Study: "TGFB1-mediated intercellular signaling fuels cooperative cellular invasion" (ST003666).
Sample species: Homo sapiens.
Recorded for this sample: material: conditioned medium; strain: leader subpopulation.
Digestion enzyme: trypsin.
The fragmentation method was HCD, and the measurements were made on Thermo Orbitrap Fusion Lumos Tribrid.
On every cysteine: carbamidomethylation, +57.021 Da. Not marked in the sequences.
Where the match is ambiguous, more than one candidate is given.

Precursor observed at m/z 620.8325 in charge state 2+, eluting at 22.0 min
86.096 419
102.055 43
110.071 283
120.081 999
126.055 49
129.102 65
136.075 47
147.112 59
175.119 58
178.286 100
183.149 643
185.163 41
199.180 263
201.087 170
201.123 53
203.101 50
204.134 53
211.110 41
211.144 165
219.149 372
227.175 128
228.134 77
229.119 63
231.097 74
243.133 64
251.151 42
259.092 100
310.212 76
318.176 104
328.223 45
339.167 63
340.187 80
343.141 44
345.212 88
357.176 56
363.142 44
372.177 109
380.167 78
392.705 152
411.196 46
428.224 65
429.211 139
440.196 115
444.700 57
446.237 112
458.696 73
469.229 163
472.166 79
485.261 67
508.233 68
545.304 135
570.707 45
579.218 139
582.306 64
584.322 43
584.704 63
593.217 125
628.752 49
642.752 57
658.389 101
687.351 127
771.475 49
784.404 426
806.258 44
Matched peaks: y1 at 147.112, y3 at 345.212, y6 at 687.351, y7 at 784.404, y7^2+ at 392.705, b2 at 227.175, b3 at 328.223, y1-H2O at 129.102, b3-H2O at 310.212, a2 at 199.180, int. PMN at 343.141, int. PPMN at 440.196, L/I immonium at 86.096, E immonium at 102.055
Match: LLTEPPMNPTK
Estimated confidence: 0.99
Runners-up: none
Elemental formula: C55H93N13O17S
Error: -2.3 ppm
Share of listed intensity explained: 26%
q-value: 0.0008
Species: Homo sapiens
Neutral mass: 1239.650 Da
Termini: one end was not made by the enzyme